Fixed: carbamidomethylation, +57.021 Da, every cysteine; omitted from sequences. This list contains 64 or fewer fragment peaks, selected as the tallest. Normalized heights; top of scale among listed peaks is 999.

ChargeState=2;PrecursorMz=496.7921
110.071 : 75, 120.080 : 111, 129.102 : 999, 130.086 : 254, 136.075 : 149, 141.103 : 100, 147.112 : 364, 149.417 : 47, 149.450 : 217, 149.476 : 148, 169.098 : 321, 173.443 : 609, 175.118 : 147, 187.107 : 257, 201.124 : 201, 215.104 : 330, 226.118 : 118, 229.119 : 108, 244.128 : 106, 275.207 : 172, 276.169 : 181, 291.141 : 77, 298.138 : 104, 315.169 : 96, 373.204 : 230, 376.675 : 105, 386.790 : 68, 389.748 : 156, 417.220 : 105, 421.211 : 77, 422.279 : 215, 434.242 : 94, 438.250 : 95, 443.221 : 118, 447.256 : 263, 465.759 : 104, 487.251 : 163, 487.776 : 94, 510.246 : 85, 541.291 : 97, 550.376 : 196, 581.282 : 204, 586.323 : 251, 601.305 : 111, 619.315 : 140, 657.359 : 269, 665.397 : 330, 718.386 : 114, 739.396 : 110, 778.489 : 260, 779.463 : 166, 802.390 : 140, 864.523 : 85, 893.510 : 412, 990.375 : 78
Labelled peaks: y1+ at 147.112 | y2+ at 275.207 | y3+ at 422.279 | y4+ at 550.376 | y5+ at 665.397 | y6+ at 778.489 | y6++ at 389.748 | y7+ at 893.510 | y7++ at 447.256 | b2+ at 215.104 | b4+ at 443.221 | b6+ at 718.386 | y1-H2O+ at 129.102 | y1-NH3+ at 130.086 | y7-H2O++ at 438.250 | a2+ at 187.107 | imm F at 120.080
ID: VDLDKFKK (confidence 0.99)
Molecular formula: C46H77N11O13 | Monoisotopic mass: 991.5702 Da | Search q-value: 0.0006 | Species: Fusobacterium nucleatum | Measured neutral mass: 991.570 Da

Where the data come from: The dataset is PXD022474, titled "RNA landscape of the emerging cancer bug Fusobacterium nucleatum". Taxonomy: Fusobacterium nucleatum subsp. nucleatum ATCC 23726. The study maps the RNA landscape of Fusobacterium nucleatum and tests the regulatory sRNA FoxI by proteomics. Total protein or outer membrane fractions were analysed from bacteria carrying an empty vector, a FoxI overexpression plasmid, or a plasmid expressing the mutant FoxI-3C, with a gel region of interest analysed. Sample details: strain: ATCC 23726. Digestion was done with trypsin. MS instrument: Orbitrap Fusion | fragmentation: HCD.